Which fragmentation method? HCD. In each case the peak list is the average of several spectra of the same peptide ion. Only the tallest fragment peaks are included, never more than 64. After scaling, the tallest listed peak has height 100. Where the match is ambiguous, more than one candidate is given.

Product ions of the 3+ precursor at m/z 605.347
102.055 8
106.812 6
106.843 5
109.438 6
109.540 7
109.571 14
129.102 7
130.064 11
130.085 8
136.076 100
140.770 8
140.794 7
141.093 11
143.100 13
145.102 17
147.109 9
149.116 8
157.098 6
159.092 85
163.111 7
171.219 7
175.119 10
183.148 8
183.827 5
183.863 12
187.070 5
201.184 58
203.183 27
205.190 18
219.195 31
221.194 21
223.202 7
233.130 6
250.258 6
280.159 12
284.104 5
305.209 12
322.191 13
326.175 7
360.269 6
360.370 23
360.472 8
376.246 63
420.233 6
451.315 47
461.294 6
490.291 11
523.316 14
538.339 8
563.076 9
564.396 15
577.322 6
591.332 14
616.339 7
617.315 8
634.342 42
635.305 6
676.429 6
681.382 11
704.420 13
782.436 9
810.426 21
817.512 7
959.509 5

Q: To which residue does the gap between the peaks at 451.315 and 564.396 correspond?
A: Gap 113.081: leucine or isoleucine (L/I), residue mass 113.084.

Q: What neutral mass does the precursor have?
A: Applying (m/z − 1.00728) × 3 yields 1813.019 Da.

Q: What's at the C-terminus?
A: Lysine (K).

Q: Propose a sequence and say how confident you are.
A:
1. (itraq8)-ANSGPLDQYLK(itraq8) (confidence 99%)

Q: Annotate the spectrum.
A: Y immonium 136.076, cleaved tag 305.209, internal PLD 326.175, b1 376.246, y1 451.315, b2 490.291, y2 564.396, b3 577.322, b4-H2O 616.339, b4-NH3 617.315, b4 634.342, b7 959.509

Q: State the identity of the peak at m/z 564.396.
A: For m/z 564.396, the assignment is y2: the last 2 residues (LK), charge 1+.

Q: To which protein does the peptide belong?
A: Bifunctional aspartokinase/homoserine dehydrogenase 1, chloroplastic (AKHSDH1, Q9SA18), residues 670 to 680; the same sequence is also encoded elsewhere (other genes: 1).